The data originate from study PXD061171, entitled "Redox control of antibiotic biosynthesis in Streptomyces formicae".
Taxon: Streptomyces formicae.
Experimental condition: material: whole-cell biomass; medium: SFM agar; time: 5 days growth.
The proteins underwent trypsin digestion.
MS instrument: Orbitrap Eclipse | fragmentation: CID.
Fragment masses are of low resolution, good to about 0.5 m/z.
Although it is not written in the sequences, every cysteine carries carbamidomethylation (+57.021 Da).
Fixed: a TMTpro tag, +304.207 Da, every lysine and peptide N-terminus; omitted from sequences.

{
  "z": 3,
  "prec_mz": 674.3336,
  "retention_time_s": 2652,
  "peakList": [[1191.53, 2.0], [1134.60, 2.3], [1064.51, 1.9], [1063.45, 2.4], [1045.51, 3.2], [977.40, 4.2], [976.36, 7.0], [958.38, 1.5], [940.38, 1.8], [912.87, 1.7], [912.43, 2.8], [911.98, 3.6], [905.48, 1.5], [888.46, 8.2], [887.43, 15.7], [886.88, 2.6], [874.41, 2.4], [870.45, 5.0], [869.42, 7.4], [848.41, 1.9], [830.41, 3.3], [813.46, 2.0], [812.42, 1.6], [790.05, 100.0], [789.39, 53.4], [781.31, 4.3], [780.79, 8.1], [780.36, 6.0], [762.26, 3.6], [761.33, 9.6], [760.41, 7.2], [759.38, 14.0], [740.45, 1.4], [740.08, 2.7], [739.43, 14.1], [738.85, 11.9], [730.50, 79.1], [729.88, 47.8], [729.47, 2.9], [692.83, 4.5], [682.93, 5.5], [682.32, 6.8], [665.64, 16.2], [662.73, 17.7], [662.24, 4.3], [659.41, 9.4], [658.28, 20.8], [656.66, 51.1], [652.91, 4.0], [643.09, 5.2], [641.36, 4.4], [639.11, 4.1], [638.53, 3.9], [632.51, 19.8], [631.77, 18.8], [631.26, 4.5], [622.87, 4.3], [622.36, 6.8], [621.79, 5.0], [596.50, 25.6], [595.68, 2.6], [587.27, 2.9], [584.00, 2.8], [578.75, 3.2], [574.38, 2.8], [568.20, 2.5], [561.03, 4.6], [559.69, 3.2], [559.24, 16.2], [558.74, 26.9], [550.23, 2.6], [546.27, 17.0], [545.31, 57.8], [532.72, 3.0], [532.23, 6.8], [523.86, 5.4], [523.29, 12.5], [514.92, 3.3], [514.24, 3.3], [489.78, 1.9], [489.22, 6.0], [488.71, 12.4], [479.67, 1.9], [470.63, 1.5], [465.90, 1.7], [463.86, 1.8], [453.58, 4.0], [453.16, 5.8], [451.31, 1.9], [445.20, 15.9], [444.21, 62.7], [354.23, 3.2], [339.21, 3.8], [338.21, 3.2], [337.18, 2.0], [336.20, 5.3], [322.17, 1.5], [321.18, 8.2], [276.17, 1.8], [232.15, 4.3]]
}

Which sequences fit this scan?
1. DGAQGDGASAGATITPDGR (confidence 0.99)

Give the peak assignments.
232.15  y2
444.21  y4
545.31  y5
658.28  y6
759.38  y7
848.41  b6
976.36  b8
488.71  b8^2
1063.45  b9
532.23  b9^2
1134.60  b10
1191.53  b11
596.50  b11^2
631.77  b12^2
682.32  b13^2
738.85  b14^2
789.39  b15^2
641.36  y6-NH3
869.42  y9-H2O
729.88  b14-H2O^2
523.29  y11^2 or b9-H2O^2
558.74  y12^2 or b10-H2O^2
887.43  y9 or b7-H2O
445.20  y4 iso1
546.27  y5 iso1
659.41  y6 iso1
760.41  y7 iso1
977.40  b8 iso1
1064.51  b9 iso1